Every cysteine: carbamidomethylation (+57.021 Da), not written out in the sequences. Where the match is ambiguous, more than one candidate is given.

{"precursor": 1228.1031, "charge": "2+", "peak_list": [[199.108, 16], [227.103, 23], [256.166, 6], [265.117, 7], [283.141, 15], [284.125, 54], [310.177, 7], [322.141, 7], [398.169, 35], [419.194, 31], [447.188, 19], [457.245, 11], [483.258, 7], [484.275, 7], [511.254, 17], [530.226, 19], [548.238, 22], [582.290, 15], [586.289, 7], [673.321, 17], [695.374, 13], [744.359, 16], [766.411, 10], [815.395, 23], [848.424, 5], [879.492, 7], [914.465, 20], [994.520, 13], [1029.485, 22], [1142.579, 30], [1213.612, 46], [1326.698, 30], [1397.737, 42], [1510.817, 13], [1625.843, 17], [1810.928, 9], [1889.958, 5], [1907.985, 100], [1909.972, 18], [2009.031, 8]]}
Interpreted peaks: 310.177 [y2 +YK], 457.245 [y3 +F], 586.289 [y4 +E], 673.321 [y5 +S], 744.359 [y6 +A], 815.395 [y7 +A], 914.465 [y8 +V], 1029.485 [y9 +D], 1142.579 [y10 +L], 1213.612 [y11 +A], 1326.698 [y12 +L], 1397.737 [y13 +A], 1510.817 [y14 +I], 1625.843 [y15 +D], 1810.928 [y17 +GQ], 1907.985 [y18 +P], 2009.031 [y19 +T], 227.103 [b2 +[+26.0157]-EA], 284.125 [b3 +G], 447.188 [b4 +Y], 548.238 [b5 +T], 1889.958 [y18-H2O], 530.226 [b5-H2O], 199.108 [a2], 419.194 [a4], 256.166 [ALA internal], 265.117 [YT internal], 283.141 [PGQ internal], 322.141 [GYT internal], 398.169 [PGQD internal], 511.254 [PGQDI internal], 582.290 [PGQDIA internal]
Match: [+26.0157]-EAGYTPGQDIALALDVAASEFYK
Confidence in the match: high
Modifications: an acetaldehyde adduct on the N-terminus
Precursor mass error: -1.6 ppm
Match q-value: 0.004
From protein: Enolase (eno2, A0ABY3Z4Z2)
Position in protein: 228-250
Order not shown by the fragments: E1-A2, G7-Q8, Y22-K23

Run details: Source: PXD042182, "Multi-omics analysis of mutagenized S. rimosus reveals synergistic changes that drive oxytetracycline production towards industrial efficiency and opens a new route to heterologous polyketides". Source species: Streptomyces rimosus subsp. rimosus. Conditions of this sample: material: cells. The protease here was trypsin. Mass spectrometer used: Q Exactive HF. Charge deconvolution was applied to those fragments whose charge was readable.